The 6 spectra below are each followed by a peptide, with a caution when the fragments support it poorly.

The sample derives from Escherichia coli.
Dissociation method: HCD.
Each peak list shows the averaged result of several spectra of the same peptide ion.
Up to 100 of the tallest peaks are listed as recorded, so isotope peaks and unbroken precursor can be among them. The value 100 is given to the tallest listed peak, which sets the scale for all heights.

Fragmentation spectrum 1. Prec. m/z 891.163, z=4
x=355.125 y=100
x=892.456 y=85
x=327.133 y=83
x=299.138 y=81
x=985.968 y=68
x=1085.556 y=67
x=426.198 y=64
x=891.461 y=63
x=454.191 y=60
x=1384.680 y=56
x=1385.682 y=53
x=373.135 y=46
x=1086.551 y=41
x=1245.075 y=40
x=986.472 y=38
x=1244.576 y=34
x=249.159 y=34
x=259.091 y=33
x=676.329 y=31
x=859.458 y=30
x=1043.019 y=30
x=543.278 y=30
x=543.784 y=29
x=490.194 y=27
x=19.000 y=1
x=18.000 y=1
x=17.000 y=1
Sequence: QEN(deam)VYYYITTLNENYHMPAMPEGAEEGIRK
Estimated confidence: 60%
Ion assignments: 859.458 y8+; 1085.556 y10+; 543.278 y10++; 1384.680 y13+; 1244.576 y22++; 373.135 b3+; 355.125 b3-H2O+; 454.191 b4-H2O+; 259.091 internal EE; 299.138 internal YY-CO; 327.133 internal YY; 426.198 internal VYY; 490.194 internal YYY; 543.784 y10++ 13C; 1086.551 y10+ 13C; 1245.075 y22++ 13C; 1385.682 y13+ 13C

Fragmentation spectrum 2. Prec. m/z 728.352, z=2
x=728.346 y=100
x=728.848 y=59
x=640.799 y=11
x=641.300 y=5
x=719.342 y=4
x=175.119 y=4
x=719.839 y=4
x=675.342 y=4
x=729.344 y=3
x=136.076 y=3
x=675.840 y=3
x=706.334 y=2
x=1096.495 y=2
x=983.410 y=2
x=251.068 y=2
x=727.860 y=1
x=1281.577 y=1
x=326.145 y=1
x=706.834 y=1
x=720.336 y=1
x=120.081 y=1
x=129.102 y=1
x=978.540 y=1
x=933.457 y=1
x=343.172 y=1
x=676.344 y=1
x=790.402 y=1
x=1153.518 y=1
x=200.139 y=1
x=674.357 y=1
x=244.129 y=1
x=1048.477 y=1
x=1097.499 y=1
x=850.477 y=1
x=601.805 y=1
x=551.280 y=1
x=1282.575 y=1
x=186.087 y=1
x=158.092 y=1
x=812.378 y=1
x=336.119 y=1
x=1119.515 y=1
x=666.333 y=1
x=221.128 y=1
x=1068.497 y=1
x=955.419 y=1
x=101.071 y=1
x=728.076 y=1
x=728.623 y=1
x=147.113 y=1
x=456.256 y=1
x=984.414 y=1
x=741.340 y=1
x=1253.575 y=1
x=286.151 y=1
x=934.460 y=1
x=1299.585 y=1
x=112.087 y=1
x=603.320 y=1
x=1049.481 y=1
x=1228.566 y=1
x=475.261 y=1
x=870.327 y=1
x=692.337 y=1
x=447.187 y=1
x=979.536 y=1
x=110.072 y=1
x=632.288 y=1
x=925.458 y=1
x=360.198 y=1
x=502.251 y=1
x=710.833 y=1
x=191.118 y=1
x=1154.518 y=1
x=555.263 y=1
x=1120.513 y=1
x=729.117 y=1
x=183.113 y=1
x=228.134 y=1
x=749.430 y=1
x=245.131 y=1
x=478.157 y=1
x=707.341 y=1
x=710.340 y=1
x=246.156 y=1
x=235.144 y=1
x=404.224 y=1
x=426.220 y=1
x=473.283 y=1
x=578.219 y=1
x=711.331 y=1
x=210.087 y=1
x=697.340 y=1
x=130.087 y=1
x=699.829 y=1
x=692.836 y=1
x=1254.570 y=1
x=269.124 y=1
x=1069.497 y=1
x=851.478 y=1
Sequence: QVSTN(deam)LAWEHNR
Estimated confidence: 99%
Modifications: deamidation on N5
Chemical formula: C62H94N20O21
Calculated monoisotopic mass: 1454.6902 Da
Ion assignments: 175.119 y1+; 426.220 y3+; 555.263 y4+; 741.340 y5+; 812.378 y6+; 925.458 y7+; 1228.566 y10+; 228.134 b2+; 1281.577 b11+; 158.092 y1-NH3+; 632.288 b11-H2O++; 101.071 a1+; 200.139 a2+; 1253.575 a11+; 719.342 parent-H2O++; 728.346 parent++; 110.072 immonium H; 112.087 immonium R-NH3; 719.839 parent-H2O++ 13C; 720.336 parent-H2O++ 13C2; 728.848 parent++ 13C; 729.344 parent++ 13C2; 1254.570 a11+ 13C; 1282.575 b11+ 13C

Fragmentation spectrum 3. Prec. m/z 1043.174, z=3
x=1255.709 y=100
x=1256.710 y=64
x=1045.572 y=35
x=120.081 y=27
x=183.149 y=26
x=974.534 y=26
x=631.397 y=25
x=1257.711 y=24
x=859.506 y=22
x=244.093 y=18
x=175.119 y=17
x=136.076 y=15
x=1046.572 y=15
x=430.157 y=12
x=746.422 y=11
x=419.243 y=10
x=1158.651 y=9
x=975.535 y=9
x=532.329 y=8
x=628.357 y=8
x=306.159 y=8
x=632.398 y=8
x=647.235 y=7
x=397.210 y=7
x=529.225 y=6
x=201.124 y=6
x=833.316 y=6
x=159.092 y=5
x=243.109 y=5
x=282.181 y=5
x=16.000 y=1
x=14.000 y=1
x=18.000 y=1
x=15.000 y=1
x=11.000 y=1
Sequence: QNYEEWFSFVGEQDLPLADLDVILMR
Estimated confidence: 90%
Modifications: none
Chemical formula: C143H211N33O44S
Calculated monoisotopic mass: 3126.5008 Da
Ion assignments: 175.119 y1+; 306.159 y2+; 419.243 y3+; 532.329 y4+; 631.397 y5+; 746.422 y6+; 859.506 y7+; 974.534 y8+; 1045.572 y9+; 1158.651 y10+; 1255.709 y11+; 628.357 y11++; 243.109 b2+; 647.235 b5-NH3+; 833.316 b6-NH3+; 244.093 internal QD; 282.181 internal PLA; 397.210 internal PLAD; 430.157 internal GEQD; 120.081 immonium F; 136.076 immonium Y; 159.092 immonium W; 632.398 y5+ 13C; 975.535 y8+ 13C; 1046.572 y9+ 13C; 1256.710 y11+ 13C; 1257.711 y11+ 13C2

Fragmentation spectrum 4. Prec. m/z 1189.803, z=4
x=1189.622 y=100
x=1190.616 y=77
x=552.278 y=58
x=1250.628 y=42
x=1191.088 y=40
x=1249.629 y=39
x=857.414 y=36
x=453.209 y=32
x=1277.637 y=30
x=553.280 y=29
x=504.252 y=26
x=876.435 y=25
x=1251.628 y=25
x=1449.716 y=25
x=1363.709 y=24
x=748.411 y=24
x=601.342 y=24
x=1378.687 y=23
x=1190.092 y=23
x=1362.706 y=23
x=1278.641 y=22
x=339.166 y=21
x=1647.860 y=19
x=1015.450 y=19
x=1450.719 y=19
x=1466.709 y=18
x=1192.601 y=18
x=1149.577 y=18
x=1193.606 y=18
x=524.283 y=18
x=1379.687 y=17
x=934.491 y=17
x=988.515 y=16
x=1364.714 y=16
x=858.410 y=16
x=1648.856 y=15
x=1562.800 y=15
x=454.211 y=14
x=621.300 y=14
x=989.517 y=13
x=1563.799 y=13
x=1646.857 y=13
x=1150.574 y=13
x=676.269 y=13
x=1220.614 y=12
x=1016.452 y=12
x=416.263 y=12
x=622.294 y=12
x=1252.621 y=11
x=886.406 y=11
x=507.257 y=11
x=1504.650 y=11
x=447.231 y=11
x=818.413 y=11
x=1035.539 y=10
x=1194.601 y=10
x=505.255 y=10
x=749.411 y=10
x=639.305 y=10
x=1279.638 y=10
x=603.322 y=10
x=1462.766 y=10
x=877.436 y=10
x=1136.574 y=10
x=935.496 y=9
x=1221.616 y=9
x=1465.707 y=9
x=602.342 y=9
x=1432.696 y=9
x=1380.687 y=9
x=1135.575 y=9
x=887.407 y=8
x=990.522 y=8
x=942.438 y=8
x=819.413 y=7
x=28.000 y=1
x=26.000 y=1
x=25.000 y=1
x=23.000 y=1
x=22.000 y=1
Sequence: QPEHSNPLEC(cam)DTLC(cam)FM(ox)GTTVVSGTAQAM(ox)VIATGANTWFGQLAGR
Estimated confidence: 90%
Modifications: carbamidomethylation on C10, carbamidomethylation on C14, oxidation on M16 and oxidation on M28
Chemical formula: C202H315N57O68S4
Calculated monoisotopic mass: 4755.1826 Da
Ion assignments: 416.263 y4+; 601.342 y6+; 748.411 y7+; 934.491 y8+; 1035.539 y9+; 1149.577 y10+; 1220.614 y11+; 1277.637 y12+; 1378.687 y13+; 1449.716 y14+; 1562.800 y15+; 1362.706 y27++; 1432.696 y14-NH3+; 676.269 b6-NH3+; 886.406 b8-NH3+; 1015.450 b9-NH3+; 1504.650 b13-NH3+; 602.342 y6+ 13C; 749.411 y7+ 13C; 887.407 b8-NH3+ 13C; 935.496 y8+ 13C; 1016.452 b9-NH3+ 13C; 1150.574 y10+ 13C; 1221.616 y11+ 13C; 1278.641 y12+ 13C; 1279.638 y12+ 13C2; 1379.687 y13+ 13C; 1380.687 y13+ 13C2; 1450.719 y14+ 13C; 1563.799 y15+ 13C

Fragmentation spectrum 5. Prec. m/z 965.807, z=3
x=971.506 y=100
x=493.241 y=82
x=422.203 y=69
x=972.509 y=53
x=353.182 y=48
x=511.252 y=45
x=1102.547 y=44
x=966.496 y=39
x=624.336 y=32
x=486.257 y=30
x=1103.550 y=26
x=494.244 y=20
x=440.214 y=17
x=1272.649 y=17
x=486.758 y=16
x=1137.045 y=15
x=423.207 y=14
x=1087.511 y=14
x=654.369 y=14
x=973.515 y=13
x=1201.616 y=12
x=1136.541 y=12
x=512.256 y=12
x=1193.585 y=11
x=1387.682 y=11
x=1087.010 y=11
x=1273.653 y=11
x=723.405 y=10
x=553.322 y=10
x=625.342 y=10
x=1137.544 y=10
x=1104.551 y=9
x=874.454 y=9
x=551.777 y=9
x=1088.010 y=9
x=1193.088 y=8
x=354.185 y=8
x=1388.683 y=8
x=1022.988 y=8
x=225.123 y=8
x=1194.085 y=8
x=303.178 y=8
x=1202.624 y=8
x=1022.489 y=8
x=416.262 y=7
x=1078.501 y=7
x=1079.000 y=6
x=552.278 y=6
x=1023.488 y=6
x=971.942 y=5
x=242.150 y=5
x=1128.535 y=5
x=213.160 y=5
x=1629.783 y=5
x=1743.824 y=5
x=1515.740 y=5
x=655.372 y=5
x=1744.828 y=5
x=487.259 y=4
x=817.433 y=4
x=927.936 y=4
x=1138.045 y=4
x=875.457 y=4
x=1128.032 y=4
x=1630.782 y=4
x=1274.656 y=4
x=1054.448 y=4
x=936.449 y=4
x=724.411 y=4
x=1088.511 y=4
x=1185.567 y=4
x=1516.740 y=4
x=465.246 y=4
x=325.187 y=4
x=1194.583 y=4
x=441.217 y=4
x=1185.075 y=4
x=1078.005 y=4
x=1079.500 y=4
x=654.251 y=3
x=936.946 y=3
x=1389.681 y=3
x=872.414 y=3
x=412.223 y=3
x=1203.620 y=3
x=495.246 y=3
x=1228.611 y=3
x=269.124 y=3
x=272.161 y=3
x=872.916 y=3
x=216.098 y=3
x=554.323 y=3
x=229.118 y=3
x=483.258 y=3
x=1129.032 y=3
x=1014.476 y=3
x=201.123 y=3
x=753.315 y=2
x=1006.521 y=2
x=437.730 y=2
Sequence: Q(pyro)LQSALVETAQNNQDAVMPGYTHLQR
Estimated confidence: 99%
Modifications: cyclisation to pyroglutamate on Q1
Chemical formula: C123H195N37O42S
Calculated monoisotopic mass: 2894.3981 Da
Ion assignments: 303.178 y2+; 416.262 y3+; 553.322 y4+; 654.369 y5+; 817.433 y6+; 874.454 y7+; 437.730 y7++; 971.506 y8+; 486.257 y8++; 1102.547 y9+; 551.777 y9++; 1201.616 y10+; 1272.649 y11+; 1387.682 y12+; 1515.740 y13+; 1629.783 y14+; 1743.824 y15+; 872.414 y15++; 936.449 y16++; 1022.489 y18++; 1087.010 y19++; 1136.541 y20++; 1193.088 y21++; 1228.611 y22++; 225.123 b2+; 353.182 b3+; 440.214 b4+; 511.252 b5+; 624.336 b6+; 723.405 b7+; 927.936 y16-NH3++; 1078.005 y19-H2O++; 1078.501 y19-NH3++; 1128.032 y20-NH3++; 422.203 b4-H2O+; 493.241 b5-H2O+; 1006.521 b10-H2O+; 325.187 a3+; 412.223 a4+; 483.258 a5+; 201.123 internal VE-CO; 213.160 internal LV; 216.098 internal QS; 229.118 internal VE; 242.150 internal LQ; 272.161 internal SAL; 354.185 b3+ 13C; 423.207 b4-H2O+ 13C; 441.217 b4+ 13C; 486.758 y8++ 13C; 487.259 y8++ 13C2; 494.244 b5-H2O+ 13C; 495.246 b5-H2O+ 13C2; 512.256 b5+ 13C; 552.278 y9++ 13C; 554.323 y4+ 13C; 625.342 b6+ 13C; 655.372 y5+ 13C; 724.411 b7+ 13C; 872.916 y15++ 13C; 875.457 y7+ 13C; 936.946 y16++ 13C; 972.509 y8+ 13C; 973.515 y8+ 13C2; 1022.988 y18++ 13C; 1023.488 y18++ 13C2; 1079.000 y19-NH3++ 13C; 1079.500 y19-NH3++ 13C2; 1087.511 y19++ 13C; 1088.010 y19++ 13C2; 1088.511 y19++ 13C3; 1103.550 y9+ 13C; 1104.551 y9+ 13C2; 1128.535 y20-NH3++ 13C; 1129.032 y20-NH3++ 13C2; 1137.045 y20++ 13C; 1137.544 y20++ 13C2; 1138.045 y20++ 13C3; 1193.585 y21++ 13C; 1194.085 y21++ 13C2; 1194.583 y21++ 13C3; 1202.624 y10+ 13C; 1203.620 y10+ 13C2; 1273.653 y11+ 13C; 1274.656 y11+ 13C2; 1388.683 y12+ 13C; 1389.681 y12+ 13C2; 1516.740 y13+ 13C; 1630.782 y14+ 13C; 1744.828 y15+ 13C

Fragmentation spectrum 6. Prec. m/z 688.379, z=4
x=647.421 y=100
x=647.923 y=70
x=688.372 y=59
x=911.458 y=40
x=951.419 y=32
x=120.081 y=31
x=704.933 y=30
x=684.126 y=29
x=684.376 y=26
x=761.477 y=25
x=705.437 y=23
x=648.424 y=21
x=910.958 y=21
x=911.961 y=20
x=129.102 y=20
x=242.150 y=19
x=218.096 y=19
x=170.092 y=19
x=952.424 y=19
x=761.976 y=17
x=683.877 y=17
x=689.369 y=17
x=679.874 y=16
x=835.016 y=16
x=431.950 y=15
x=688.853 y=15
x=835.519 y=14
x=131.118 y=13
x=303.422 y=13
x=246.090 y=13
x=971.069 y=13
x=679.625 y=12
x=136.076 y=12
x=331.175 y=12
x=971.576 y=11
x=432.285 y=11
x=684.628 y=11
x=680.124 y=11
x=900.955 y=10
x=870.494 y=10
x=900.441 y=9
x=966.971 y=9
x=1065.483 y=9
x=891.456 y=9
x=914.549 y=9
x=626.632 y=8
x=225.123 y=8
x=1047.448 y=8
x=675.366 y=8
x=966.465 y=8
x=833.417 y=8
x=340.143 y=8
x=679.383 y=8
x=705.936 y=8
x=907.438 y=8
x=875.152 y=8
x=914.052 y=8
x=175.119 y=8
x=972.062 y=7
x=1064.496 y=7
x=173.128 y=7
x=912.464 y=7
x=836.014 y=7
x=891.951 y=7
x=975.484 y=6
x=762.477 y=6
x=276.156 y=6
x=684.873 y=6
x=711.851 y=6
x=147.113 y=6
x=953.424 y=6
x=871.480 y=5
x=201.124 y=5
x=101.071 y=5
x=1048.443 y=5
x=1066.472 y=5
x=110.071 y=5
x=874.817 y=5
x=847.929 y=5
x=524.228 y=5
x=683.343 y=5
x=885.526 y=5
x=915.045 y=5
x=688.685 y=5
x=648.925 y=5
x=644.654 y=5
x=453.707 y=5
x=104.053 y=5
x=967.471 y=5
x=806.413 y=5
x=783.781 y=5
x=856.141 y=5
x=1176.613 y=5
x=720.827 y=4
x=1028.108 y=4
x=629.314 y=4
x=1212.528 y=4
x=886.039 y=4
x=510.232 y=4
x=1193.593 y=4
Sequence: QGTDTGHLNGTFLDPALIKRVEIVR
Estimated confidence: 99%
Modifications: none
Chemical formula: C121H200N36O37
Calculated monoisotopic mass: 2749.4875 Da
Ion assignments: 175.119 y1+; 647.421 y11++; 431.950 y11+++; 704.933 y12++; 761.477 y13++; 835.016 y14++; 885.526 y15++; 914.052 y16++; 971.069 y17++; 783.781 y21+++; 874.817 y24+++; 340.143 b7-H2O++; 453.707 b9-H2O++; 1212.528 b12-NH3+; 720.827 b14-NH3++; 101.071 a1+; 683.877 parent-H2O++++; 684.126 parent-NH3++++; 688.372 parent++++; 110.071 immonium H; 120.081 immonium F; 432.285 y11+++ 13C; 647.923 y11++ 13C; 648.424 y11++ 13C2; 648.925 y11++ 13C3; 684.376 parent-NH3++++ 13C; 684.628 parent-NH3++++ 13C2; 684.873 parent-NH3++++ 13C3; 705.437 y12++ 13C; 705.936 y12++ 13C2; 761.976 y13++ 13C; 762.477 y13++ 13C2; 835.519 y14++ 13C; 836.014 y14++ 13C2; 875.152 y24+++ 13C; 886.039 y15++ 13C; 914.549 y16++ 13C; 915.045 y16++ 13C2; 971.576 y17++ 13C; 972.062 y17++ 13C2